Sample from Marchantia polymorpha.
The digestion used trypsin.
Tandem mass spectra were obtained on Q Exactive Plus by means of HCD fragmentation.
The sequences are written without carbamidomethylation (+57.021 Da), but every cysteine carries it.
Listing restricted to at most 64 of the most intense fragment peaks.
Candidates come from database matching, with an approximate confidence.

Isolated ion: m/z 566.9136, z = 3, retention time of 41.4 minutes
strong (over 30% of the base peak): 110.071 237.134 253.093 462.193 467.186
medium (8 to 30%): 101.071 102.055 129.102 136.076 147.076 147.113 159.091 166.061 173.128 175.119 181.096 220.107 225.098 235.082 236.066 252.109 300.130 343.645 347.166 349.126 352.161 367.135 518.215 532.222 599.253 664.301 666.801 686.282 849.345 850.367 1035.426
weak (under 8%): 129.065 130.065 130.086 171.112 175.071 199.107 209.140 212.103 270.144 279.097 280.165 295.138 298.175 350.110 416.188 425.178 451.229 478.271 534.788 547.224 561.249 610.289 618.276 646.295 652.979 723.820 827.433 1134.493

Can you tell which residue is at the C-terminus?
R, arginine.

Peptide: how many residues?
Number of residues: 14.

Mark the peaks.
* 110.071 = H immonium
* 136.076 = Y immonium
* 159.091 = W immonium
* 171.112 = int(PT-CO)
* 175.119 = y1
* 181.096 = int(PT-H2O)
* 199.107 = int(PT)
* 212.103 = int(NP)
* 225.098 = a2
* 235.082 = b2-H2O
* 252.109 = int(HN)
* 253.093 = b2
* 280.165 = int(PTV-H2O)
* 298.175 = int(PTV)
* 300.130 = y5++
* 343.645 = y6++
* 347.166 = y3
* 349.126 = b3-H2O
* 350.110 = b3-NH3
* 367.135 = b3
* 425.178 = y7++
* 462.193 = y4
* 518.215 = y8++
* 547.224 = b5-H2O
* 599.253 = y5
* 618.276 = y10++
* 646.295 = b6-H2O
* 664.301 = b6
* 666.801 = y11++
* 686.282 = y6
* 723.820 = y12++
* 849.345 = y7
* 1035.426 = y8
* 1134.493 = y9

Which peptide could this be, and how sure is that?
DHNPTVWYSHN(+0.98)GDR (prob. 99%)